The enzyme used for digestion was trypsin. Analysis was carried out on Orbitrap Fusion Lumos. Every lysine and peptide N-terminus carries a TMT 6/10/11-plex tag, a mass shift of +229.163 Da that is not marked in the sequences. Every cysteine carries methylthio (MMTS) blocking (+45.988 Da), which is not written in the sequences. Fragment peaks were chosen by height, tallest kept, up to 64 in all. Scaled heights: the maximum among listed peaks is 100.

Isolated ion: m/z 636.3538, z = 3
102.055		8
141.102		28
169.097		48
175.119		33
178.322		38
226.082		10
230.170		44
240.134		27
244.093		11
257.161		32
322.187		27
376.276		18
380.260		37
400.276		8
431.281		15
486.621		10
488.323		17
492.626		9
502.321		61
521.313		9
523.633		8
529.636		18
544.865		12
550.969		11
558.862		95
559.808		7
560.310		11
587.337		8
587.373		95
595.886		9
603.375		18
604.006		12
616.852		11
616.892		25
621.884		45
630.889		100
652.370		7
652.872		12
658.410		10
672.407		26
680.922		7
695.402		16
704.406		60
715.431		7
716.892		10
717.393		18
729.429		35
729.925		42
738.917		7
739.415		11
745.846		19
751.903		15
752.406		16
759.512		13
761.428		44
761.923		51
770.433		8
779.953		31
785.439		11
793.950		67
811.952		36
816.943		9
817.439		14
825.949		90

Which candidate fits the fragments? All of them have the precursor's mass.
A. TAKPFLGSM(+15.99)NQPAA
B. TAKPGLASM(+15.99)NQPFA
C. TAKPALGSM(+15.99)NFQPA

A. b and y ions with a match: 8 for A, 2 for B and 2 for C.

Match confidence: 99%
Assignments: [(230.170, "whole tag"), (240.134, "y3-H2O"), (380.260, "b3(2+)"), (502.321, "b5(2+)"), (558.862, "b6(2+)"), (587.373, "b7(2+)"), (621.884, "b8-H2O(2+)"), (630.889, "b8(2+)"), (695.402, "b9-H2O(2+)"), (704.406, "b9(2+)"), (759.512, "b3"), (761.428, "b10(2+)"), (761.923, "b10(2+) 13C"), (816.943, "b11-NH3(2+)"), (817.439, "b11-NH3(2+) 13C")]